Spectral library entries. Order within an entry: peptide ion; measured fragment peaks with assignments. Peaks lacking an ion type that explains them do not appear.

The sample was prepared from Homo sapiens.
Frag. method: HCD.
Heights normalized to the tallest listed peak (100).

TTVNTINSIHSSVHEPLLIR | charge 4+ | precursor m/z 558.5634
mz:110.07 ab:10 = imm. H
mz:173.13 ab:15 = int TV-CO
mz:175.11 ab:65 = a2
mz:185.09 ab:32 = b2-H2O
mz:188.10 ab:7 = int NT-CO
mz:201.13 ab:8 = int TV
mz:203.10 ab:74 = b2
mz:214.12 ab:18 = int VN
mz:216.10 ab:11 = int NT
mz:284.16 ab:31 = b3-H2O
mz:297.16 ab:6 = int TVN-H2O
mz:306.22 ab:22 = y5 2+
mz:315.17 ab:17 = int TVN
mz:401.29 ab:5 = y3
mz:439.27 ab:10 = y7 2+
mz:534.64 ab:9 = y14 3+
mz:554.06 ab:18 = parent-H2O 4+
mz:554.31 ab:25 = parent-NH3 4+
mz:572.33 ab:16 = y15 3+
mz:575.84 ab:9 = y10 2+
mz:606.01 ab:30 = y16 3+
mz:611.43 ab:62 = y5
mz:635.36 ab:5 = y11-H2O 2+
mz:644.03 ab:74 = y17 3+
mz:644.36 ab:100 = y11 2+
mz:677.05 ab:72 = y18 3+
mz:700.91 ab:6 = y12 2+
mz:710.73 ab:6 = y19 3+
mz:740.48 ab:14 = y6
mz:744.42 ab:13 = y13 2+
mz:744.93 ab:14 = y13 2+ M+1
mz:792.94 ab:5 = y14-NH3 2+
mz:801.45 ab:55 = y14 2+
mz:857.99 ab:24 = y15 2+
mz:877.53 ab:6 = y7
mz:908.52 ab:20 = y16 2+
mz:909.02 ab:27 = y16 2+ M+1
mz:965.54 ab:5 = y17 2+
Probability: 99%

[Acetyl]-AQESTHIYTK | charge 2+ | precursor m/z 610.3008
mz:110.07 ab:76 = imm. H
mz:129.10 ab:65 = y1-H2O
mz:130.09 ab:48 = y1-NH3
mz:147.11 ab:72 = y1
mz:189.09 ab:21 = int ST
mz:214.12 ab:26 = a2
mz:217.08 ab:24 = int ES
mz:224.10 ab:37 = b2-H2O
mz:242.11 ab:90 = b2
mz:248.16 ab:73 = y2
mz:371.16 ab:23 = b3
mz:411.23 ab:42 = y3
mz:524.32 ab:24 = y4
mz:545.27 ab:44 = y9-NH3 2+
mz:601.30 ab:50 = parent-H2O 2+
mz:661.37 ab:35 = y5
mz:696.30 ab:25 = b6
mz:849.45 ab:48 = y7
mz:960.49 ab:22 = y8-H2O
mz:978.49 ab:100 = y8
mz:1089.55 ab:34 = y9-NH3
mz:1106.56 ab:28 = y9
Probability: 99%

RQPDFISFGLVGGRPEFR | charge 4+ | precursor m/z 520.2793
mz:173.13 ab:5 = int IS-CO
mz:175.12 ab:19 = y1
mz:183.11 ab:5 = int IS-H2O
mz:199.11 ab:4 = int PE-CO
mz:201.12 ab:11 = int IS
mz:207.11 ab:18 = int SF-CO
mz:227.10 ab:5 = int PE
mz:235.11 ab:8 = int SF
mz:285.17 ab:9 = b2
mz:292.13 ab:11 = int SFG
mz:322.19 ab:35 = y2
mz:409.71 ab:18 = y7 2+
mz:459.25 ab:27 = y8 2+
mz:497.24 ab:64 = b4
mz:515.79 ab:16 = y9 2+
mz:544.30 ab:64 = y10 2+
mz:548.28 ab:9 = y4
mz:616.32 ab:5 = a5
mz:617.84 ab:25 = y11 2+
mz:644.31 ab:75 = b5
mz:661.35 ab:100 = y12 2+
mz:729.40 ab:12 = a6
mz:757.40 ab:15 = b6
mz:801.40 ab:19 = y7-NH3
mz:826.41 ab:17 = b7-H2O
mz:844.43 ab:4 = b7
mz:900.46 ab:10 = y8-NH3
Probability: 99%

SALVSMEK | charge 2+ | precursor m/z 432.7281
mz:129.10 ab:16 = y1-H2O
mz:130.09 ab:10 = y1-NH3
mz:131.08 ab:98 = a2
mz:147.11 ab:20 = y1
mz:157.13 ab:10 = int AL-CO
mz:159.08 ab:51 = b2
mz:185.13 ab:3 = int AL
mz:185.16 ab:28 = int LV-CO
mz:187.11 ab:3 = int VS
mz:191.09 ab:11 = int SM-CO
mz:213.16 ab:13 = int LV
mz:219.08 ab:10 = int SM
mz:258.14 ab:26 = y2-H2O
mz:261.09 ab:6 = int ME
mz:272.16 ab:23 = b3
mz:276.16 ab:26 = y2
mz:282.18 ab:3 = int LVS-H2O
mz:300.19 ab:9 = int LVS
mz:348.12 ab:11 = int SME
mz:407.20 ab:22 = y3
mz:447.19 ab:2 = int VSME
mz:476.22 ab:2 = y4-H2O
mz:494.23 ab:100 = y4
mz:575.29 ab:6 = y5-H2O
mz:593.30 ab:85 = y5
mz:706.38 ab:67 = y6
mz:777.42 ab:8 = y7
Probability: 99%

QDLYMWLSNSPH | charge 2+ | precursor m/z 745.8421
mz:101.07 ab:11 = a1
mz:110.07 ab:6 = imm. H
mz:136.08 ab:100 = imm. Y
mz:156.08 ab:34 = y1
mz:159.09 ab:10 = imm. W
mz:216.10 ab:10 = a2
mz:226.08 ab:18 = b2-H2O
mz:227.07 ab:11 = b2-NH3
mz:235.12 ab:22 = y2-H2O
mz:244.09 ab:52 = b2
mz:249.16 ab:5 = int LY-CO
mz:253.13 ab:62 = y2
mz:277.16 ab:4 = int LY
mz:318.13 ab:5 = int MW
mz:339.17 ab:11 = b3-H2O
mz:357.18 ab:57 = b3
mz:454.20 ab:14 = y4
mz:502.23 ab:12 = b4-H2O
mz:503.21 ab:33 = b4-NH3
mz:520.24 ab:12 = b4
mz:523.22 ab:5 = y5-H2O
mz:524.21 ab:6 = y5-NH3
mz:541.24 ab:48 = y5
mz:633.27 ab:5 = b5-H2O
mz:634.25 ab:9 = b5-NH3
mz:636.31 ab:5 = y6-H2O
mz:654.32 ab:37 = y6
mz:736.83 ab:6 = parent-H2O 2+
mz:823.37 ab:13 = y7-NH3
mz:840.40 ab:45 = y7
mz:971.43 ab:29 = y8
mz:1134.51 ab:20 = y9
Probability: 99%

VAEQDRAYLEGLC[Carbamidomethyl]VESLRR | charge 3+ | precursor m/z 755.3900
mz:101.07 ab:19 = imm. Q
mz:102.06 ab:21 = imm. E
mz:112.09 ab:18 = imm. R-NH3
mz:133.04 ab:23 = imm. C(cam)
mz:136.08 ab:48 = imm. Y
mz:143.12 ab:37 = a2
mz:158.09 ab:11 = y1-NH3
mz:171.11 ab:33 = b2
mz:173.13 ab:18 = int SL-CO
mz:175.12 ab:100 = y1
mz:201.12 ab:32 = int SL
mz:266.17 ab:27 = y4 2+
mz:300.16 ab:9 = b3
mz:460.24 ab:9 = y7 2+
mz:514.31 ab:9 = y4-NH3
mz:545.30 ab:46 = y9 2+
mz:643.35 ab:19 = y5-NH3
mz:655.67 ab:10 = y16 3+
mz:660.38 ab:11 = y5
mz:699.34 ab:9 = b6
mz:742.42 ab:16 = y6-NH3
mz:749.38 ab:12 = parent-H2O 3+
mz:759.44 ab:9 = y6
mz:770.38 ab:13 = b7
mz:783.41 ab:16 = y13 2+
mz:902.45 ab:21 = y7-NH3
mz:910.46 ab:13 = y15-NH3 2+
mz:919.47 ab:9 = y7
mz:933.45 ab:22 = b8
mz:1045.52 ab:14 = b18 2+
mz:1046.52 ab:22 = b9
mz:1072.55 ab:8 = y9-NH3
mz:1074.53 ab:12 = y18-NH3 2+
mz:1175.57 ab:22 = b10
mz:1232.59 ab:24 = b11
Probability: 99%